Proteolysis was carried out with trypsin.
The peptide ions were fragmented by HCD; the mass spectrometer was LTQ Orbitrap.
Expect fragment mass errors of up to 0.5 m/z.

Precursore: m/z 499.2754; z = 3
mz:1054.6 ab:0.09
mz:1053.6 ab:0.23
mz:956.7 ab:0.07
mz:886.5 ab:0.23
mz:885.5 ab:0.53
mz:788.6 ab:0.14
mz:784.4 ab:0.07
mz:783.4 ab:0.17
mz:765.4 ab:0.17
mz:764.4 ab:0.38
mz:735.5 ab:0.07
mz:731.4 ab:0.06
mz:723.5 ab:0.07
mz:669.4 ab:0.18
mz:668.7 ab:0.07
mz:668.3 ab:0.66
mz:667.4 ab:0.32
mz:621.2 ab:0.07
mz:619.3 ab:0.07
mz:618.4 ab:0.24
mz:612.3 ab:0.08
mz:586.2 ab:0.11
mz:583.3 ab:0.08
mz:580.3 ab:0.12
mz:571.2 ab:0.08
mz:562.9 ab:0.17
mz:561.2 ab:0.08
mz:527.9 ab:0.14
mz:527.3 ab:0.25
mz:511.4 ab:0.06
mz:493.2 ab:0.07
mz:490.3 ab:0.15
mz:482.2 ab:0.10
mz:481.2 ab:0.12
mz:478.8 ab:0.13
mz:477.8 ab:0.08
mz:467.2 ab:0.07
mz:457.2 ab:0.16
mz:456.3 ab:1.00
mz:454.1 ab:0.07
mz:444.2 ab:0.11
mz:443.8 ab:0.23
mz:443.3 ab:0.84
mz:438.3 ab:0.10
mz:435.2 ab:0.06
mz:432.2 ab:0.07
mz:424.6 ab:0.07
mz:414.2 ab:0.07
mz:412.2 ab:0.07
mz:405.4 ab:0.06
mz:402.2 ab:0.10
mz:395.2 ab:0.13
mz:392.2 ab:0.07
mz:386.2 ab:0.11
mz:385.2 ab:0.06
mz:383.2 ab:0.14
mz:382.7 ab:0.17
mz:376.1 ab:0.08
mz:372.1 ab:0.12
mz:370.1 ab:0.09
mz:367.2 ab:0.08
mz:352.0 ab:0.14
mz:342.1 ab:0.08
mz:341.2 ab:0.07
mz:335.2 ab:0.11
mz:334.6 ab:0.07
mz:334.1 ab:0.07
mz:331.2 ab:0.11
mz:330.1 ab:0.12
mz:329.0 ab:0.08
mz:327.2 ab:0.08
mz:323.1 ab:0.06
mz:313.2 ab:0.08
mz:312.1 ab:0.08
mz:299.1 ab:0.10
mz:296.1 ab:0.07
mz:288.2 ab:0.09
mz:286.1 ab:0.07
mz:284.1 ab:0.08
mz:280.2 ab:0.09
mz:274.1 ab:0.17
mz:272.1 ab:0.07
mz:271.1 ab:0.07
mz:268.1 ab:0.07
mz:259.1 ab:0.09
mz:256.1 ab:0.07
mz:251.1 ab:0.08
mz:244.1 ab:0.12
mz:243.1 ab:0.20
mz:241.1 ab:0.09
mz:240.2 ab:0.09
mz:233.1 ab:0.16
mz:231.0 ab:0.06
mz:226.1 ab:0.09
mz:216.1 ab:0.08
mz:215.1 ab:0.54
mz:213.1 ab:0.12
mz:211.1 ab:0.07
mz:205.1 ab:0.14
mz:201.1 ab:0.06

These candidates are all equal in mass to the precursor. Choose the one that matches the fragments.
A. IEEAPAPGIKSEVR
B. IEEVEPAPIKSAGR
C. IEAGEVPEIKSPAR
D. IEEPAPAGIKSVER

Best fit: A

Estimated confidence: 99%
Fragment assignments: 215.1 = a2+, 243.1 = b2+, 274.1 = y2+, 372.1 = b3+, 383.2 = b8++, 385.2 = y3-H2O+, 443.3 = b4+ or y8++, 478.8 = y9++, 490.3 = y4+, 527.3 = y10++, 562.9 = y11++, 612.3 = b12++, 618.4 = y5+, 619.3 = y5+ M+1, 731.4 = y6+, 788.6 = y7+, 885.5 = y8+, 886.5 = y8+ M+1, 956.7 = y9+, 1053.6 = y10+, 1054.6 = y10+ M+1